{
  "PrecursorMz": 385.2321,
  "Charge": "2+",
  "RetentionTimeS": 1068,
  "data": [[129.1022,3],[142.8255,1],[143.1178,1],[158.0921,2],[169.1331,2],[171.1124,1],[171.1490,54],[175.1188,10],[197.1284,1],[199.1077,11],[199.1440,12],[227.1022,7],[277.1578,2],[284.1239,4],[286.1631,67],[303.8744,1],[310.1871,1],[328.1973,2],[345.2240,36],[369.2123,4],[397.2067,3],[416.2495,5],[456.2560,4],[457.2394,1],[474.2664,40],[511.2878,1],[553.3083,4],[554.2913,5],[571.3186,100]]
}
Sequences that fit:
#1 VVPEGIR [firm, 99%]
Mods: none; Chemical formula: C34H60N10O10; Precursor mass error: +0.3 ppm; Share of listed intensity explained: 96%; Bond coverage: 4 of 6; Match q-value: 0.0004; Protein match: Complement C3 (C3, P01024); Position in protein: 931-937; Species: Homo sapiens; Stretches of unproven order: G5-I6
Assigned peaks:
* 143.1178 = internal GI-CO
* 158.0921 = y1-NH3
* 169.1331 = internal VP-CO
* 171.1124 = internal GI
* 171.1490 = a2
* 175.1188 = y1
* 197.1284 = internal VP
* 199.1077 = internal PE-CO
* 199.1440 = b2
* 227.1022 = internal PE
* 277.1578 = y5-H2O++
* 284.1239 = internal PEG
* 286.1631 = y5++
* 328.1973 = y3-NH3
* 345.2240 = y3
* 397.2067 = internal PEGI
* 456.2560 = y4-H2O
* 457.2394 = y4-NH3
* 474.2664 = y4
* 553.3083 = y5-H2O
* 554.2913 = y5-NH3
* 571.3186 = y5

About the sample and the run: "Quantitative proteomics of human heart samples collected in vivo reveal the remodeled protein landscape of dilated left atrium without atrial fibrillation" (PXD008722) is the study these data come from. Organism of origin: Homo sapiens. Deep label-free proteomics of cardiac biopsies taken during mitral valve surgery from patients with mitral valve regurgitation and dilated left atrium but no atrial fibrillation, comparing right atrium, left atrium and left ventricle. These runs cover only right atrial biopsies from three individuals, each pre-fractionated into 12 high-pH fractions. The sample: material: right atrium biopsy; clinical group: mitral valve regurgitation; fraction: 2. Cleaved with trypsin. The measurements used Q Exactive as the mass spectrometer and HCD for fragmentation.